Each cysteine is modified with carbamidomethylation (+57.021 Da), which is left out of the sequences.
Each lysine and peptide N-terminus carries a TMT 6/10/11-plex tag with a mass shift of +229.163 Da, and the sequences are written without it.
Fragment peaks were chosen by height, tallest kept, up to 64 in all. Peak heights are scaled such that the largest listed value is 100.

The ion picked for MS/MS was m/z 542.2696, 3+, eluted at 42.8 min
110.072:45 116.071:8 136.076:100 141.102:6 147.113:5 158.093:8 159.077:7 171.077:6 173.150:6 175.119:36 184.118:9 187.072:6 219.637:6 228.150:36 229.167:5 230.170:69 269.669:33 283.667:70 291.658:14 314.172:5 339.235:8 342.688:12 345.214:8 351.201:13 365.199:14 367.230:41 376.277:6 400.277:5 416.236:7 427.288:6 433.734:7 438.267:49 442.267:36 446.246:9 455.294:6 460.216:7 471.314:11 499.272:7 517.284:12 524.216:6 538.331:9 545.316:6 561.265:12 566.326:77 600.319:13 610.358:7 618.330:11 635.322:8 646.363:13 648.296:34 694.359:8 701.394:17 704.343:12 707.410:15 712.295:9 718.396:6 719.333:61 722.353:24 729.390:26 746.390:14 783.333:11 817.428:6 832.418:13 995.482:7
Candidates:
  HAQYLASTSM[Oxidation]DR (0.99)
Mods: oxidation on M10 | Chemical formula: C65[13C]4H110N19[15N]O23S | Monoisotopic mass: 1623.7878 Da | Error: -0.5 ppm | Bond coverage: 8 of 11 | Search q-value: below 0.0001 | Neutral mass: 1623.787 Da | Residues whose order the peaks leave open: S7-T8, S9-D11
Interpreted peaks: H immonium 110.072, Y immonium 136.076, y1-NH3 158.093, int(AS) 159.077, y1 175.119, b1 2+ 184.118, b2 2+ 219.637, whole tag 230.170, b3 2+ 283.667, a1 339.235, b4 2+ 365.199, b1 367.230, b2 438.267, y4-CH4SO 460.216, y4 524.216, a3 538.331, y5-CH4SO 561.265, b3 566.326, y6-CH4SO 648.296, a4 701.394, y6 712.295, y7-CH4SO 719.333, b4 729.390, y7 783.333, y8-CH4SO 832.418, y9-CH4SO 995.482

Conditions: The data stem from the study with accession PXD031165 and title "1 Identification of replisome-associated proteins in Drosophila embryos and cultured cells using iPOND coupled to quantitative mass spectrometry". The sample was taken from Drosophila melanogaster. Experimental condition: extract: iPOND streptavidin pull-down of EdU-labelled nascent chromatin; multiplexed conditions: EdU pulse and thymidine chase replicates. Proteins were cut into peptides with trypsin. Fragmented using HCD.